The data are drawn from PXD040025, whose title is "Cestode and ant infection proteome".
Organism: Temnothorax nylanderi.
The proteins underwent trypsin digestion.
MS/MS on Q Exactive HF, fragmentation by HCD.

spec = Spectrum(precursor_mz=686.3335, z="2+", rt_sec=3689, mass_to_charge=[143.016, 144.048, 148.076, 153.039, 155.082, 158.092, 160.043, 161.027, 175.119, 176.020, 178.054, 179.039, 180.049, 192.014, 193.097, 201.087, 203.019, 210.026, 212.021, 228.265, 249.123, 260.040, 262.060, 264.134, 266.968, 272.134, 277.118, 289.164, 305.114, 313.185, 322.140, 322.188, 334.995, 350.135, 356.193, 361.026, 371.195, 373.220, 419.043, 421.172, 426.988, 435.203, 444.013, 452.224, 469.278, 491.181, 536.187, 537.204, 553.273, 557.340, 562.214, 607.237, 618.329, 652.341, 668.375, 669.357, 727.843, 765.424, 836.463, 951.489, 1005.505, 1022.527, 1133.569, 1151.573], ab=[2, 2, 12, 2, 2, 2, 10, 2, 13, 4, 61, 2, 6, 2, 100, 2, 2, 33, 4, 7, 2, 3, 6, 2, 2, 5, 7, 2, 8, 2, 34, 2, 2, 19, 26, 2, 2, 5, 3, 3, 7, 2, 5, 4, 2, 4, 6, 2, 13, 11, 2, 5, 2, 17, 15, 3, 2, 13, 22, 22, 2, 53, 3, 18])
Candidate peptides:
1) (cam)-YEADALVTYNR [85%]
Modified residues: carbamidomethylation on the N-terminus
Chemical formula: C60H90N16O21
Error: +4.2 ppm
Share of listed intensity explained: 56%
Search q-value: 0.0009
Observed mass: 1370.652 Da
Annotated peaks: y1+ at 175.12, y2+ at 289.16, y3+ at 452.22, y4+ at 553.27, y5+ at 652.34, y6+ at 765.42, y7+ at 836.46, y8+ at 951.49, y9+ at 1022.53, y10+ at 1151.57, b2+ at 350.14, b3+ at 421.17, b5+ at 607.24, y1-NH3+ at 158.09, y2-NH3+ at 272.13, y3-NH3+ at 435.20, y9-NH3+ at 1005.51, y10-H2O+ at 1133.57, a1+ at 193.10, a2+ at 322.14, int EA at 201.09, int ADAL at 371.20